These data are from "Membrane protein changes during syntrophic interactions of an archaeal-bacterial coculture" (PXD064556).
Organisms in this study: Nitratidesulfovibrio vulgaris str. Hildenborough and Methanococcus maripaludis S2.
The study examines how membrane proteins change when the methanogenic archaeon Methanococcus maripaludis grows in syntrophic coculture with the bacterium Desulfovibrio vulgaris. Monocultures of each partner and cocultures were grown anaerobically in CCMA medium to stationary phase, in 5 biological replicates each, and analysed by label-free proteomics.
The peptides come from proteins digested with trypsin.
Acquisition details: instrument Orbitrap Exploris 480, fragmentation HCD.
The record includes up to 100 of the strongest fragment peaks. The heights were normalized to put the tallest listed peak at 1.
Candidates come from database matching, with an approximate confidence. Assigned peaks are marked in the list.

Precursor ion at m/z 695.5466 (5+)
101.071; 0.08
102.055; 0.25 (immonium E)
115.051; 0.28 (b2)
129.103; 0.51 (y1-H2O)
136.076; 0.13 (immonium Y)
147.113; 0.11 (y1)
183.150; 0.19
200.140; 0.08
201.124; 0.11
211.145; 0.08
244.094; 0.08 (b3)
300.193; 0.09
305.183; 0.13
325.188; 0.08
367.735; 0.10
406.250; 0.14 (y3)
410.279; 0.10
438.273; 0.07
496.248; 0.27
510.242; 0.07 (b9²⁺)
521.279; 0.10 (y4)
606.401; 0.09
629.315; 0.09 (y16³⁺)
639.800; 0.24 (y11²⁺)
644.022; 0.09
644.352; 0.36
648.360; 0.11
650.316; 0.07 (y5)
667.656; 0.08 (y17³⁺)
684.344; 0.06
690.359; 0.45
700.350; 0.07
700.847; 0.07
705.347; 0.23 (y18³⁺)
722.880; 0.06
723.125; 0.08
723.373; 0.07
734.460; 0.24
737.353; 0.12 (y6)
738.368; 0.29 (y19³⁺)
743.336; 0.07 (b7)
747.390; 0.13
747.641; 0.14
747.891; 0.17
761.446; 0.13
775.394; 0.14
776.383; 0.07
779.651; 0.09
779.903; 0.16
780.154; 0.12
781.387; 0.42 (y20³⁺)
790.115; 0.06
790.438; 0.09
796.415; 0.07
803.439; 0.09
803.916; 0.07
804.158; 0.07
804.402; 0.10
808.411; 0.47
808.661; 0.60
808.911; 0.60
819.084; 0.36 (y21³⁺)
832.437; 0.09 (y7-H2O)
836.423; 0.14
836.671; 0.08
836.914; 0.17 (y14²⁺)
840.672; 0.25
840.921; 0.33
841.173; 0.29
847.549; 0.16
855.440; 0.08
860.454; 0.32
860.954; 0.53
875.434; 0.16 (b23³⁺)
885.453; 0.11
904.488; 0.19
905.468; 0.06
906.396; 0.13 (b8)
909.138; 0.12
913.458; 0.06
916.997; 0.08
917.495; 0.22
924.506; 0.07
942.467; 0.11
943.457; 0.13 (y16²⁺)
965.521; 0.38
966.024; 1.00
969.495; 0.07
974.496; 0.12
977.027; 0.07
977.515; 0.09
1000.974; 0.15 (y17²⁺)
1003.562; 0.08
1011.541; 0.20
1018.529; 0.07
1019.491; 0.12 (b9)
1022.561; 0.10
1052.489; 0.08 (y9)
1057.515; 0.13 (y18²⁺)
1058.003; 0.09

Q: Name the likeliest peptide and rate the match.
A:
1) GGEDEVRYLLEVLDNVTRHPESDLSEDMKK | high
Probable co-eluting peptide: AKPIPVQLPIGAEDRFEGVIDLITGK, charge 4, m/z 694.90; its peaks: b2 200.14, y3 305.18, b4 410.28, b6 606.40, b7 734.46, b8 847.55